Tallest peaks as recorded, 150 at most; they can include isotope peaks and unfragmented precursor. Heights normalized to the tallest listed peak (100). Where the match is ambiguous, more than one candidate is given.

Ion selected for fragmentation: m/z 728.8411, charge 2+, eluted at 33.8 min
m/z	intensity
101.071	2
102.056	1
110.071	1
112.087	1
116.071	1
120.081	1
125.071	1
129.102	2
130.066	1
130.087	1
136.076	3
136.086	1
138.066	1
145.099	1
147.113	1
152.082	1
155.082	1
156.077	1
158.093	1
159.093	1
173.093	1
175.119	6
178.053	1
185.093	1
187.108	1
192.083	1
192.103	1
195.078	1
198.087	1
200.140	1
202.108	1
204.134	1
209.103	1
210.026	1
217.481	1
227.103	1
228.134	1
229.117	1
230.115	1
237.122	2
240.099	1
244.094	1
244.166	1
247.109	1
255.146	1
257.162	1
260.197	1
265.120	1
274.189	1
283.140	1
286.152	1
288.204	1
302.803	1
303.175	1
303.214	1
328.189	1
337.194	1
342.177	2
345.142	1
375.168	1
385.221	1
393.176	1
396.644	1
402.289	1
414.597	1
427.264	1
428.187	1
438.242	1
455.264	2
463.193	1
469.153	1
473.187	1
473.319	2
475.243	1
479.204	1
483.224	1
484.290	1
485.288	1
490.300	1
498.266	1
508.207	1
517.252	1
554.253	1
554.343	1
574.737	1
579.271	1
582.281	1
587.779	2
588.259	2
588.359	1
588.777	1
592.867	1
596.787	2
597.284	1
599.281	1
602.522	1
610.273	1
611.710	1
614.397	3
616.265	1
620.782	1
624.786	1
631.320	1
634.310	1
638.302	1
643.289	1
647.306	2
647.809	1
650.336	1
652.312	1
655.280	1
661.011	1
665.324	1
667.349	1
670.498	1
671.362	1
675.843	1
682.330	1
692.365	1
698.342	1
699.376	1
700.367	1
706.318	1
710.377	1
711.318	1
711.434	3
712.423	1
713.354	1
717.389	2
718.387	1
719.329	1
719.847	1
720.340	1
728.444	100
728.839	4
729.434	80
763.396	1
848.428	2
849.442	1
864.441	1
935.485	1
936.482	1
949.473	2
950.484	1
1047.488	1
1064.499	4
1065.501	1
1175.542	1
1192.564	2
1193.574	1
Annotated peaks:
175.12  y1
303.21  y2
402.29  y3
473.32  y4
717.39  y6
848.43  y7
949.47  y8
475.24  y8^2
1064.50  y9
1192.56  y10
596.79  y10^2
647.31  y11^2
265.12  b2
393.18  b3
508.21  b4
158.09  y1-NH3
699.38  y6-H2O
700.37  y6-NH3
1047.49  y9-NH3
1175.54  y10-NH3
587.78  y10-H2O^2
638.30  y11-H2O^2
247.11  b2-H2O
375.17  b3-H2O
237.12  a2
728.84  prec^2
230.12  internal-TQ
244.09  internal-QD
345.14  internal-TQD
101.07  imm(Q)
102.06  imm(E)
112.09  imm(R-NH3)
136.08  imm(Y)
597.28  y10^2 13C
647.81  y11^2 13C
718.39  y6 13C
950.48  y8 13C
1065.50  y9 13C
1193.57  y10 13C
Best match: YTQDTMEDAVKR
Match probability: 0.99
Chemical formula: C60H97N17O23S | Theoretical neutral mass: 1455.6664 Da | Precursor error: +0.9 ppm | Share of listed intensity explained: 18% | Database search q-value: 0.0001 | From protein: von Willebrand factor A domain-containing protein 5A (Vwa5a, Q99KC8) | Protein's organism: Mus musculus | Neutral mass: 1455.668 Da

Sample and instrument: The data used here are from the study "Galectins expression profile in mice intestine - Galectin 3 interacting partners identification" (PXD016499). The origin of the sample is Mus musculus. For digestion, trypsin was used. The fragments were produced by HCD.